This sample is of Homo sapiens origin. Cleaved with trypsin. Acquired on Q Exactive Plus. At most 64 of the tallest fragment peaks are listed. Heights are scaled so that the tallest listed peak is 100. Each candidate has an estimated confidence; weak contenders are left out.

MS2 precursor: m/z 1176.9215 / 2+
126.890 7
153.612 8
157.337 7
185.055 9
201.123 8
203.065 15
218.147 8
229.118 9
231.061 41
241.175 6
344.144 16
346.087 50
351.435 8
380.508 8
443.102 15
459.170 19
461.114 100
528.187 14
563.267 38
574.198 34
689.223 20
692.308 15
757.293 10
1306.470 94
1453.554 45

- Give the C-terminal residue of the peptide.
  Residue: lysine (K).

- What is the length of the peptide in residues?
  The peptide has 20 residues.

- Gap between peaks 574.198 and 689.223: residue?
  The gap amounts to 115.025; the matching residue is aspartate (D) at residue mass 115.027.

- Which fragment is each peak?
  - y2-NH3, 201.12
- a2, 203.07
- y2, 218.15
- internal DI, 229.12
- b2, 231.06
- internal DDI, 344.14
- b3, 346.09
- b4-H2O, 443.10
- internal DDDI, 459.17
- b4, 461.11
- y5, 563.27
- b5, 574.20
- b6, 689.22
- y6, 692.31
- y13-H3PO4, 1453.55

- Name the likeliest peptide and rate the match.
  DDDDIDLFGS[+79.9663]DDEEESEEAK
Confidence in the match: near certain, 99%

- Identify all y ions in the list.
  y2, y5 and y6.

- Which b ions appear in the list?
  b2, b3, b4, b5 and b6.

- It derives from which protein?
  Elongation factor 1-beta (EEF1B2, P24534), residues 97 to 116.